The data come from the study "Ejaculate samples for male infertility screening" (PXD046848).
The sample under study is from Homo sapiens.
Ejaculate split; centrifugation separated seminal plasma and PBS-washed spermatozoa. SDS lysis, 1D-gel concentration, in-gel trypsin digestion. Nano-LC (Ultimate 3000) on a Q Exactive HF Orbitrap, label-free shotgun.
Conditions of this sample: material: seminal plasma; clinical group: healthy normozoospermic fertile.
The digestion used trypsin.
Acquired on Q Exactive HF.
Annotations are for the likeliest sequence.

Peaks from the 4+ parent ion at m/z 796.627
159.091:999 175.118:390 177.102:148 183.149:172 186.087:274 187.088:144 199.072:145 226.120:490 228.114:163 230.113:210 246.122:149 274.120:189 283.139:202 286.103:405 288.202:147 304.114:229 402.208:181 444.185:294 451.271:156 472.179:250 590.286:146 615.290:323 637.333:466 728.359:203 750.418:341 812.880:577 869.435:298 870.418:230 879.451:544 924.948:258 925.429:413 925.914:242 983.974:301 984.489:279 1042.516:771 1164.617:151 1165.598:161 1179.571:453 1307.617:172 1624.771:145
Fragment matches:
159.091 imm(W)
1042.516 y8
812.880 y13++
879.451 y7
226.120 internal PQ
637.333 y5
1179.571 y9
286.103 b3-H2O
175.118 y1
750.418 y6
615.290 internal PQGFGQ
983.974 y16++
186.087 internal QG
924.948 y15-NH3++
472.179 b4-H2O
304.114 b3
230.113 internal TQ
283.139 internal PQG
274.120 internal SW
1307.617 y10
451.271 y3
246.122 internal SW-CO
288.202 y2
590.286 y9++
1624.771 y13
199.072 b2-H2O
Peptide candidates:
1) ESSWPQGFGQLTQLGMEQHYELGEYIR | probable, 90%
PTMs: none
Elemental formula: C142H207N37O45S
Calculated monoisotopic mass: 3182.4767 Da
Share of listed intensity explained: 74%
Cleavages seen: 12 of 26
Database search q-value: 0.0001
From protein: Prostatic acid phosphatase (ACP3, P15309)
Residues: 60-86
Neutral mass: 3182.479 Da
Residues whose order the peaks leave open: E1-S3, W4-L11, T12-L14, G15-E17, G23-E24